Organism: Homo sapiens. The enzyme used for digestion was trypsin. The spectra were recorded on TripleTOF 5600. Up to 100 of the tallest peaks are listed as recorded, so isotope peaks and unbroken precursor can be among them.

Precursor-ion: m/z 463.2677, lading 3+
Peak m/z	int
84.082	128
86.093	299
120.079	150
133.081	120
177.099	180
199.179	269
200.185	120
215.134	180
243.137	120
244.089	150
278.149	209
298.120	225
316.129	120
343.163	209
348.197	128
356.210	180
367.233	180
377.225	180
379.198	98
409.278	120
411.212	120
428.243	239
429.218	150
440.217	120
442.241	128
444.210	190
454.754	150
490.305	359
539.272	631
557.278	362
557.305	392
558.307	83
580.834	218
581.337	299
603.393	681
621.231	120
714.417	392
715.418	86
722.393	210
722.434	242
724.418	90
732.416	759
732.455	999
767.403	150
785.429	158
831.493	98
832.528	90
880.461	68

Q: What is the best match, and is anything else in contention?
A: ITVNEVELLVMK (0.99)

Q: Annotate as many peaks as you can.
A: y6 = 732.416, y5 = 603.393, b5-H2O = 539.272, y6-H2O = 714.417, y4 = 490.305, immonium L/I = 86.093, b4 = 428.243, y2 = 278.149, y3 = 377.225, b2 = 215.134, b7-H2O = 767.403, y7 = 831.493, y6-H2O isotope = 715.418, b8-H2O = 880.461

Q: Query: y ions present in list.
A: y2, y3, y4, y5, y6 and y7.

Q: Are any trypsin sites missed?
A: No, none.

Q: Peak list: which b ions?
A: b2 and b4.